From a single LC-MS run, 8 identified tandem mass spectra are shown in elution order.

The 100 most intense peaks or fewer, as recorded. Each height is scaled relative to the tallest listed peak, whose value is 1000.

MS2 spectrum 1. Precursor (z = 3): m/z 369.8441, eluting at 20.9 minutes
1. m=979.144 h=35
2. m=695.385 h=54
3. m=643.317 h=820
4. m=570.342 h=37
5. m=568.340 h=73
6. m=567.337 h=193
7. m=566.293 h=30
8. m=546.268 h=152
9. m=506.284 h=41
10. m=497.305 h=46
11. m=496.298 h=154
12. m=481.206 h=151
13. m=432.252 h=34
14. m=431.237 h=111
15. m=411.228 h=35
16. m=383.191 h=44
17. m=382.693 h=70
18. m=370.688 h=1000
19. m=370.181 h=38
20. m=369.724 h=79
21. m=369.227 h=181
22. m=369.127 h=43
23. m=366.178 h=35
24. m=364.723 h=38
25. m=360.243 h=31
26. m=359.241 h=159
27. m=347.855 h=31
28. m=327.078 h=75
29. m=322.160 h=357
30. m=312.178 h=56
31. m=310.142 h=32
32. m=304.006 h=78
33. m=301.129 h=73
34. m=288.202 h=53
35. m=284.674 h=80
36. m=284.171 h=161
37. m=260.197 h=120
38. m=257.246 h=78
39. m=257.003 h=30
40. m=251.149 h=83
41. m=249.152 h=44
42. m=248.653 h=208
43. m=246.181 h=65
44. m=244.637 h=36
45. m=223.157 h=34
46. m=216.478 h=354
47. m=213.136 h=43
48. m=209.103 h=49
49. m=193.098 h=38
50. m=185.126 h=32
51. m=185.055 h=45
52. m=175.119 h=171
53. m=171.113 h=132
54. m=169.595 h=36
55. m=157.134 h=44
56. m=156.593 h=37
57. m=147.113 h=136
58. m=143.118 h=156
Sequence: DDLHSDLHR
Match probability: 90%
Intensity explained: 9% | Source protein: Basement membrane-specific heparan sulfate proteoglycan core protein (LAMA1, F1MEG3) | Taxon: Bos taurus | Precursor neutral mass: 1106.510 Da | Residues the ladder does not order: D1-L3, S5-D6
Peak identities: y(1) +R = 175.119, y(2) +H = 312.178, y(2)^2 = 156.593, y(3)^2 +L = 213.136, y(6)^2 +HSD = 382.693, b(4) = 481.206, y(6)^2 isotope = 383.191

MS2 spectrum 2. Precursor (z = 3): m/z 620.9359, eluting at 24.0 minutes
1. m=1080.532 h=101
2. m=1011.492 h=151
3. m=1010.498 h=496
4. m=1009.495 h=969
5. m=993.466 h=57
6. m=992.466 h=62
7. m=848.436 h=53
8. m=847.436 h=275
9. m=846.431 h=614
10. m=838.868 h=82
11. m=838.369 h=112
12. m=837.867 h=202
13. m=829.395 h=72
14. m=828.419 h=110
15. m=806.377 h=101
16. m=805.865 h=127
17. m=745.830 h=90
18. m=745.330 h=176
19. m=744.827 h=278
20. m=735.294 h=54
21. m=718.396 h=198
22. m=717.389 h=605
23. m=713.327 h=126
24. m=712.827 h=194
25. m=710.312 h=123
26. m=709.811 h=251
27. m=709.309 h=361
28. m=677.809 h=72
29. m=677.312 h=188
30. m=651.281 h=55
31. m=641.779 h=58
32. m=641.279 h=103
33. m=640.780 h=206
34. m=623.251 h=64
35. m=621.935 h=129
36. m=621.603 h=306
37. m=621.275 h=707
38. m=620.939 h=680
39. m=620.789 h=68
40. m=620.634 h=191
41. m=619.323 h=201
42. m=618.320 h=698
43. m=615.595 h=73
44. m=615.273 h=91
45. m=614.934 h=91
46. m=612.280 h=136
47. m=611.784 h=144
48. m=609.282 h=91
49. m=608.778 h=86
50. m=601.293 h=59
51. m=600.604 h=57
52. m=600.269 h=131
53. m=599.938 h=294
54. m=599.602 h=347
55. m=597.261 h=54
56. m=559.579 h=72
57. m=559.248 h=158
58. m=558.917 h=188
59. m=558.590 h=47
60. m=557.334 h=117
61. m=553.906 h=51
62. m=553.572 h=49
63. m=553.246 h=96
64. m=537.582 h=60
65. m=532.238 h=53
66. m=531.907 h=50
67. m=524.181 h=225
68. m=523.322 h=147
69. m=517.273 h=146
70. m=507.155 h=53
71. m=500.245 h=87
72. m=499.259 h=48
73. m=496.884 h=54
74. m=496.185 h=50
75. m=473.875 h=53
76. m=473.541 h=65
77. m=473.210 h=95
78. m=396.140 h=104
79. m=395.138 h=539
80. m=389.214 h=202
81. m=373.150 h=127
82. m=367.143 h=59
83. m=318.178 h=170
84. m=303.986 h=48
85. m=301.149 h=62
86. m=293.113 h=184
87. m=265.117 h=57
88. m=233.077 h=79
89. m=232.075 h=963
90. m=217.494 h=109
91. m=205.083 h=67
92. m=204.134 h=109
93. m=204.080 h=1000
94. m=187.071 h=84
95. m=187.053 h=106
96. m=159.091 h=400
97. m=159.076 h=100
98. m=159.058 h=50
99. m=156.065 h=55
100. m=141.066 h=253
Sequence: GEWAHSRQEEEEM(ox)AR
Match probability: 99%
Intensity explained: 37% | Source protein: Chromogranin-A (CHGA, P05059) | Taxon: Bos taurus | Precursor neutral mass: 1859.786 Da | Residues the ladder does not order: G1-E2, R7-E10, E11-R15
Peak identities: y(5) = 651.281, y(9)^2 = 597.261, y(10)^2 +S = 640.780, y(11)^2 +H = 709.309, y(12)^2 +A = 744.827, y(12)^3 = 496.884, y(13)^2 +W = 837.867, y(13)^3 = 558.917, b(2) +GE = 187.071, b(3) +W = 373.150, y(10)-CH4SO^2 = 608.778, y(11)-CH4SO^2 = 677.312, y(12)-CH4SO^2 = 712.827, y(13)-CH4SO^2 = 805.865, b(7)-H2O = 806.377, a(2) = 159.076, prec-CH4SO^3 = 599.602, prec-H2O^3 = 614.934, prec^3 = 620.939, imm(W) = 159.091, y(13)^3 isotope = 559.248, y(13)^3 2nd isotope = 559.579, prec-CH4SO^3 isotope = 599.938, prec-CH4SO^3 2nd isotope = 600.269, prec-CH4SO^3 3rd isotope = 600.604, y(10)-CH4SO^2 isotope = 609.282, prec-H2O^3 isotope = 615.273, prec^3 isotope = 621.275, y(10)^2 isotope = 641.279, y(10)^2 2nd isotope = 641.779, y(11)-CH4SO^2 isotope = 677.809, y(11)^2 isotope = 709.811, y(11)^2 2nd isotope = 710.312, y(12)-CH4SO^2 isotope = 713.327, y(12)^2 isotope = 745.330, y(12)^2 2nd isotope = 745.830, y(13)^2 isotope = 838.369, y(13)^2 2nd isotope = 838.868
Likely co-fragmented peptide: C(cam)AYEVTQANGK (2+), giving y(2) = 204.134, b(2) = 232.075, y(3) = 318.178, y(4) = 389.214, b(3) = 395.138, y(5) = 517.273, b(4) = 524.181, y(6) = 618.320, b(5) = 623.251, y(7) = 717.389, y(8) = 846.431, y(9) = 1009.495, y(10) = 1080.532

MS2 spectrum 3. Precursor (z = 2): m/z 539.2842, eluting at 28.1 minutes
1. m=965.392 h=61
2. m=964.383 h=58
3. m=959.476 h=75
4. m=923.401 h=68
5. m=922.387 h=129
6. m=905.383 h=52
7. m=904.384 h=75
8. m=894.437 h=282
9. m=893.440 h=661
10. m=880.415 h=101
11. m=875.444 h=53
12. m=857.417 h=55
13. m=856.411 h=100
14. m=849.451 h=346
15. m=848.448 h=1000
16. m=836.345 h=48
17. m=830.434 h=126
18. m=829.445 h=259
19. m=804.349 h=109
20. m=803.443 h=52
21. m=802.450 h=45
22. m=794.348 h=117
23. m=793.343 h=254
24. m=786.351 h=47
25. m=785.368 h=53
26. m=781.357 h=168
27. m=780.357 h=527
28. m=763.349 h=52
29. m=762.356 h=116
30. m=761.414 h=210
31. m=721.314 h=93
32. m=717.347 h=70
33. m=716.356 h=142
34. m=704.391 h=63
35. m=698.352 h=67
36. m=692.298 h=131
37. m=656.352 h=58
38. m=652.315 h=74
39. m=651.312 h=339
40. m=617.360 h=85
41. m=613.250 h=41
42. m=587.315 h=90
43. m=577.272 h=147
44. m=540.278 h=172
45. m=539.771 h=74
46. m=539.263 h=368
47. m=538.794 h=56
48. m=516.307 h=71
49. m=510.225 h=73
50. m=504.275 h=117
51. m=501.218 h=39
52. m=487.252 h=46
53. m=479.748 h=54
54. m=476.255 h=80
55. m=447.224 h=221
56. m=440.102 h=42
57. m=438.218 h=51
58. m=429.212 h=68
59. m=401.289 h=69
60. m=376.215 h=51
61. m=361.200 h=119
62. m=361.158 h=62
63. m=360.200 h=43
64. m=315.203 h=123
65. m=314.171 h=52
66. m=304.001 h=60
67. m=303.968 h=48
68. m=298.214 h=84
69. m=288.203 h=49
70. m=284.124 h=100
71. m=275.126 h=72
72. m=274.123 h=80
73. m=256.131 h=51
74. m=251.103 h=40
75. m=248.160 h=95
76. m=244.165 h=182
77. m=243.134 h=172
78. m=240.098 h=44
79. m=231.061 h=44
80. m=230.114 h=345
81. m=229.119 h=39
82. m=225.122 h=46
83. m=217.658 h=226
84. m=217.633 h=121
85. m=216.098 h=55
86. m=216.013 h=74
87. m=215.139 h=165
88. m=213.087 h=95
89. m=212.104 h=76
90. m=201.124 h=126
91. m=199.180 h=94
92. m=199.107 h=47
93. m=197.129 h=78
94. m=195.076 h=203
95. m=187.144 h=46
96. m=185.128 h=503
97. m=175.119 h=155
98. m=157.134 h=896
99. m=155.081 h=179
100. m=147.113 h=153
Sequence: ALLEM(ox)QQTK
Match probability: 99%
Intensity explained: 35% | Source protein: Fibrinogen alpha chain (FGA, P02672) | Taxon: Bos taurus | Precursor neutral mass: 1076.554 Da | Residues the ladder does not order: A1-L2
Peak identities: y(1) +K = 147.113, y(2) +T = 248.160, y(3) +Q = 376.215, y(4) +Q = 504.275, y(5) +M(ox) = 651.312, y(6) +E = 780.357, y(7) +L = 893.440, y(7)^2 = 447.224, b(2) +AL = 185.128, b(3) +L = 298.214, y(4)-NH3 = 487.252, y(5)-CH4SO = 587.315, y(6)-CH4SO = 716.356, y(7)-CH4SO = 829.445, y(7)-H2O^2 = 438.218, a(2) = 157.134, y(5) isotope = 652.315, y(6) isotope = 781.357, y(7) isotope = 894.437

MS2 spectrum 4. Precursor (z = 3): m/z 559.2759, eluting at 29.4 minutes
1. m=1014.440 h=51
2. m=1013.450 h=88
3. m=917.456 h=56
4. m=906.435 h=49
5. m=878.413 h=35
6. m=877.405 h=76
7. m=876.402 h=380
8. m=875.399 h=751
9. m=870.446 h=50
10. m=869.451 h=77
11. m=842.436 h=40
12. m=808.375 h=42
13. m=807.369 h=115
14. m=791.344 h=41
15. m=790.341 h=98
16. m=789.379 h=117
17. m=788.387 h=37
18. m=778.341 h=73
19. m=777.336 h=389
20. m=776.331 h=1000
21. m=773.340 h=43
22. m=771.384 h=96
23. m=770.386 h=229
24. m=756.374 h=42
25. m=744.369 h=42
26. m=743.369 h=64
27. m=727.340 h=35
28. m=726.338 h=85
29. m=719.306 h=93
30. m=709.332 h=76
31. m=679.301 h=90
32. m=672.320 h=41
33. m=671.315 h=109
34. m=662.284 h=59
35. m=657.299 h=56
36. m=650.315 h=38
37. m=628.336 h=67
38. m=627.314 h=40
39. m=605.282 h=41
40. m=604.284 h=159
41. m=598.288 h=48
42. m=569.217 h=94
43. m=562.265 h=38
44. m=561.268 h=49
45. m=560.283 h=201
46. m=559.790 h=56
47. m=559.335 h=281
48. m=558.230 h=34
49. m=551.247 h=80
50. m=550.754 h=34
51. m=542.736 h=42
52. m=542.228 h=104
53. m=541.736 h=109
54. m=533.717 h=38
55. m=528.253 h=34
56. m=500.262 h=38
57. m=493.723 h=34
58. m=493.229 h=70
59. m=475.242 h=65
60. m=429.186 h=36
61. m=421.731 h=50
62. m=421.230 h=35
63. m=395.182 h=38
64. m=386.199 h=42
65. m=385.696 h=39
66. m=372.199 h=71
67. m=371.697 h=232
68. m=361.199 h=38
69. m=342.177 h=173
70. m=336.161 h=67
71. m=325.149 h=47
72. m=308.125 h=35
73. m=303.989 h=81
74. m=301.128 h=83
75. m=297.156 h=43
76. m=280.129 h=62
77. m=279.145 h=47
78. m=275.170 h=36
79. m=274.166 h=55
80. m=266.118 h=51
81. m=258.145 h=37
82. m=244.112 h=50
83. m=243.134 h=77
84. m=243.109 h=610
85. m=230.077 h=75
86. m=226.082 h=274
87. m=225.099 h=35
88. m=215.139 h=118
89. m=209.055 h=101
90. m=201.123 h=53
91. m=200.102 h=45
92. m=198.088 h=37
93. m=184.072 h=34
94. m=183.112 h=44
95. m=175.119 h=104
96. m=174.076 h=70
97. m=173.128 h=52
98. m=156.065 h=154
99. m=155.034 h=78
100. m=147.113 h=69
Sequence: LEYHQVVQQM(ox)EQK
Match probability: 99%
Intensity explained: 17% | Source protein: Nucleobindin 2 (NUCB2, F6Q8A8) | Taxon: Bos taurus | Precursor neutral mass: 1674.806 Da | Residues the ladder does not order: L1-E2, Y3-Q5, M10-Q12
Peak identities: y(1) +K = 147.113, y(4) +M(ox)EQ = 551.247, y(5) +Q = 679.301, y(6) +Q = 807.369, y(7) +V = 906.435, b(2) +LE = 243.134, b(5) +YHQ = 671.315, b(5)^2 = 336.161, b(6) +V = 770.386, b(6)^2 = 385.696, b(7) +V = 869.451, y(2)-NH3 = 258.145, y(5)-NH3 = 662.284, y(6)-CH4SO = 743.369, y(6)-NH3 = 790.341, y(6)-H2O^2 = 395.182, y(7)-CH4SO = 842.436, a(2) = 215.139, b(5) isotope = 672.320, y(6)-CH4SO isotope = 744.369, b(6) isotope = 771.384, y(6)-NH3 isotope = 791.344, y(6) isotope = 808.375
Likely co-fragmented peptide: NQVGDENWR (2+), giving y(1) = 175.119, b(2) = 243.109, b(3) = 342.177, y(2) = 361.199, y(3) = 475.242, y(4) = 604.284, y(5) = 719.306, y(6) = 776.331, y(7) = 875.399

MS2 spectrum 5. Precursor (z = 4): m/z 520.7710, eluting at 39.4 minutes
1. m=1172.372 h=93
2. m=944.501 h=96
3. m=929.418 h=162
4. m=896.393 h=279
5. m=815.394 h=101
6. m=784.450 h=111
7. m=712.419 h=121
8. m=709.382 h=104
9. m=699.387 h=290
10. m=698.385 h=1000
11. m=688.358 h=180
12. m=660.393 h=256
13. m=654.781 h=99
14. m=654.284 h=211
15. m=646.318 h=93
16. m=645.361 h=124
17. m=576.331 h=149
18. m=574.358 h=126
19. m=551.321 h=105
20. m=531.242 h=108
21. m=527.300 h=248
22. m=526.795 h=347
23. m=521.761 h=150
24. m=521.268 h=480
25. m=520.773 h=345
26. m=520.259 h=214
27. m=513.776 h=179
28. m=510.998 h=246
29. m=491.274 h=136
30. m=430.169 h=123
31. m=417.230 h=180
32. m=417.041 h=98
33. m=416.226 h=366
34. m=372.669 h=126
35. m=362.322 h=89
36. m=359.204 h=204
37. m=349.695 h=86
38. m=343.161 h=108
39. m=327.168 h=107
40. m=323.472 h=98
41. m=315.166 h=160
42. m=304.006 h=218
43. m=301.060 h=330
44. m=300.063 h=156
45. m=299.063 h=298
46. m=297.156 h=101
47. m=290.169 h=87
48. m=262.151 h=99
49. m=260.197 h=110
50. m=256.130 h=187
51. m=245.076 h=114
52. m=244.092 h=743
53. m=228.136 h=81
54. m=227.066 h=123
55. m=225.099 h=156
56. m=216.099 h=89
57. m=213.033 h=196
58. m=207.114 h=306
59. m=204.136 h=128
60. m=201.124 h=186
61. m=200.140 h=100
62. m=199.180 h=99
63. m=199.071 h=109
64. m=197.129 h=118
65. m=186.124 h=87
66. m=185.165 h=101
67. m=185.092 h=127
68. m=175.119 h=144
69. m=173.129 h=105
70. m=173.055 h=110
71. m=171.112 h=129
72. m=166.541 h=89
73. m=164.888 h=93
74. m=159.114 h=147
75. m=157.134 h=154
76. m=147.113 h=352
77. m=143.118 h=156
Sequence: IM(ox)RPDDANVAGNVHGGTVLK
Match probability: 90%
Intensity explained: 16% | Source protein: palmitoyl-CoA hydrolase (ACOT7, A0AAA9SWP3) | Taxon: Bos taurus | Precursor neutral mass: 2079.055 Da | Residues the ladder does not order: I1-D6, A7-N8, G11-H14, G15-V18
Peak identities: y(1) +K = 147.113, y(2) +L = 260.197, y(6) = 574.358, y(10)^2 = 491.274, y(11)^2 +A = 526.795, y(12)^2 +V = 576.331, b(6)^2 = 372.669, b(8) +AN = 929.418, b(2)-CH4SO = 197.129, prec^4 = 520.773, y(11)^2 isotope = 527.300

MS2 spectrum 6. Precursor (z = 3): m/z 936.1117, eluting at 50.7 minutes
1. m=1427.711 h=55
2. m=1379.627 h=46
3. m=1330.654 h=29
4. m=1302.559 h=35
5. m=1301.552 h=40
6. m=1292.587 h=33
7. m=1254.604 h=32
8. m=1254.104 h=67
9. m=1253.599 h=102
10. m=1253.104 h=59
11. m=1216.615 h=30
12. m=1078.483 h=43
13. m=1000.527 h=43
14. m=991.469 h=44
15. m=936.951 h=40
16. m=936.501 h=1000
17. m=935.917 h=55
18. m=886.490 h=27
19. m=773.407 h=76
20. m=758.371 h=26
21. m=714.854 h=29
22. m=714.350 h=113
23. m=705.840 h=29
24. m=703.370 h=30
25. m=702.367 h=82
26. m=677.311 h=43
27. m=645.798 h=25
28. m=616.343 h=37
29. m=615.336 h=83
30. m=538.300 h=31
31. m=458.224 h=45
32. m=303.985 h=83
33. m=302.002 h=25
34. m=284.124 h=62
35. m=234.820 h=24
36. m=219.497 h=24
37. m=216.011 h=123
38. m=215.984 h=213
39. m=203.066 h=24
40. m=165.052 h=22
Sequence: DSVPVQGHQSQESPNSENLASPLEEK
Match probability: 90%
Intensity explained: 36% | Source protein: Calmin (CLMN, A0A3Q1M7W6) | Taxon: Bos taurus | Precursor neutral mass: 2805.313 Da | Residues the ladder does not order: D1-S2, P4-E12, S16-E17, P22-K26
Peak identities: y(5) = 615.336, y(6) +S = 702.367, y(7) +A = 773.407, y(8) +L = 886.490, y(9) +N = 1000.527, y(11) +SE = 1216.615, y(12) +N = 1330.654, y(13) +P = 1427.711, y(13)^2 = 714.350, y(23)^2 = 1253.104, b(2) +DS = 203.066, b(12) = 1292.587, b(13) +S = 1379.627, y(13)-NH3^2 = 705.840, b(3)-H2O = 284.124, y(5) isotope = 616.343, y(6) isotope = 703.370, y(13)^2 isotope = 714.854, y(23)^2 isotope = 1253.599, y(23)^2 2nd isotope = 1254.104, y(23)^2 3rd isotope = 1254.604

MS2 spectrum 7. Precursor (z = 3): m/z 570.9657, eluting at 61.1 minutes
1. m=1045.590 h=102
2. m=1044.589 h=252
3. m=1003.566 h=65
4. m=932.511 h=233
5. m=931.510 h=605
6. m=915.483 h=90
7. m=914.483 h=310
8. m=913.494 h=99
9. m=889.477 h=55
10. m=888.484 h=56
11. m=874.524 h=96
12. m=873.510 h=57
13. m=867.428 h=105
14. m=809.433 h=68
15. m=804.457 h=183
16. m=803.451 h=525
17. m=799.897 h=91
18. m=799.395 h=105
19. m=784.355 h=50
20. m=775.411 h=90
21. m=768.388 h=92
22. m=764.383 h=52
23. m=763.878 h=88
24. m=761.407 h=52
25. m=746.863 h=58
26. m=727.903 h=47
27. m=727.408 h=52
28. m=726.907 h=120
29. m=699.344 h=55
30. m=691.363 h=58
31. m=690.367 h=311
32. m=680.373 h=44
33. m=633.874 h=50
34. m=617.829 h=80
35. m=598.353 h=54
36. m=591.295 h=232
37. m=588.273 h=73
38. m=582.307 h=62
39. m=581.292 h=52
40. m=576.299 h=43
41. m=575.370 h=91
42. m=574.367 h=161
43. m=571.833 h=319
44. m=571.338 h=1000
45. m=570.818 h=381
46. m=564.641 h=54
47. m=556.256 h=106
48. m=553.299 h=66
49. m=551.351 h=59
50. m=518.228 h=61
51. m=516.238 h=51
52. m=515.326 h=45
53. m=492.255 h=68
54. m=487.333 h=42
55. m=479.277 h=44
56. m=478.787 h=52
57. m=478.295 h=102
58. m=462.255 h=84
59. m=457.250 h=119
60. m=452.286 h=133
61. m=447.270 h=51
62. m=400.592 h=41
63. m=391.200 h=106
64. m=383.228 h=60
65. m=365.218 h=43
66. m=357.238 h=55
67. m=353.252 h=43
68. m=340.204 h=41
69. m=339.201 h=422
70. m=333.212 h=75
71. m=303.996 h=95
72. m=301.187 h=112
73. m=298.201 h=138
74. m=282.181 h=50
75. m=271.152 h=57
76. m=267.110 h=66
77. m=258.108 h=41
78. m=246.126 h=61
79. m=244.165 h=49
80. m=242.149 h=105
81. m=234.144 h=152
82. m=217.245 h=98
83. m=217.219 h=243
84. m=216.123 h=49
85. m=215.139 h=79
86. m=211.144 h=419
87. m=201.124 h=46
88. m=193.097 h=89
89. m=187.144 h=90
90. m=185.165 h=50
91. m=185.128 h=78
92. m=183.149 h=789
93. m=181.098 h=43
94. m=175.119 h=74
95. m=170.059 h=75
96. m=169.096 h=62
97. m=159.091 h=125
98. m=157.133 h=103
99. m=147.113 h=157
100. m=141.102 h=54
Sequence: IAEYAFQLAQESGRK
Match probability: 90%
Intensity explained: 11% | Source protein: Isocitrate dehydrogenase [NAD] subunit gamma, mitochondrial (IDH3G, Q58CP0) | Taxon: Bos taurus | Precursor neutral mass: 1709.875 Da | Residues the ladder does not order: E3-Y4, F6-Q7, A9-Q10, S12-R14
Peak identities: y(1) +K = 147.113, y(4) +SGR = 447.270, y(5) +E = 576.299, y(7) +AQ = 775.411, y(8) +L = 888.484, y(10)^2 +FQ = 582.307, y(11)^2 +A = 617.829, y(13)^2 +EY = 763.878, y(14)^2 +A = 799.395, b(2) +IA = 185.128, y(12)-H2O^2 = 690.367, a(2) = 157.133, y(13)^2 isotope = 764.383, y(14)^2 isotope = 799.897

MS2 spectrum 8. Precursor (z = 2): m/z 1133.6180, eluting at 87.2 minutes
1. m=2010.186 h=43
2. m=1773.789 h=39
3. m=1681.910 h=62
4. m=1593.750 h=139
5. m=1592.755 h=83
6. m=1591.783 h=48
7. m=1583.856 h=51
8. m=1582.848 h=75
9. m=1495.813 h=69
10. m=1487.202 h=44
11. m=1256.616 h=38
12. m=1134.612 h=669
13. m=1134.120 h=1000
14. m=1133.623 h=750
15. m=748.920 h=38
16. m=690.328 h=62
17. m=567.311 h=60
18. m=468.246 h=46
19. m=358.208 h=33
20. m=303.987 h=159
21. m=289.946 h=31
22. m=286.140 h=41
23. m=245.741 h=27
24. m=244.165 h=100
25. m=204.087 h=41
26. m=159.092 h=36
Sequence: GDIVTVVSPALLDRETLENPK
Match probability: 90%
Intensity explained: 78% | Source protein: Cadherin-13 (CDH13, Q3B7N0) | Taxon: Bos taurus | Precursor neutral mass: 2265.221 Da | Residues the ladder does not order: G1-I3, V4-V6, P9-E18, P20-K21
Peak identities: y(2) +PK = 244.165, y(3) +N = 358.208, y(13) = 1495.813, y(14) +S = 1582.848, y(15) +V = 1681.910, b(3) +GDI = 286.140, b(5)-H2O = 468.246, b(6)-H2O = 567.311, prec^2 = 1133.623, prec^2 isotope = 1134.120, prec^2 2nd isotope = 1134.612, y(14) isotope = 1583.856

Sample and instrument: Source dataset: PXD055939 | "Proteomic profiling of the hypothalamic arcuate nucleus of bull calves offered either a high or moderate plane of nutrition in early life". Source organism: Bos taurus. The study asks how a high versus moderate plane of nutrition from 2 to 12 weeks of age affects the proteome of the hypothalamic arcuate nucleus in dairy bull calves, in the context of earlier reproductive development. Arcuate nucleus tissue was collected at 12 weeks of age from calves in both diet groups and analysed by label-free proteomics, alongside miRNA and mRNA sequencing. Tissue homogenised with beads, protein extracted and digested with the PreOmics iST kit; peptides in 3% acetonitrile/0.1% formic acid analysed by label-free nanoLC-MS/MS on an M-Class UPLC coupled to a Q Exactive HF-X; MaxQuant/Andromeda search. Recorded for this sample: material: hypothalamic arcuate nucleus. Digestion of the proteins employed trypsin. Fragmentation technique: HCD.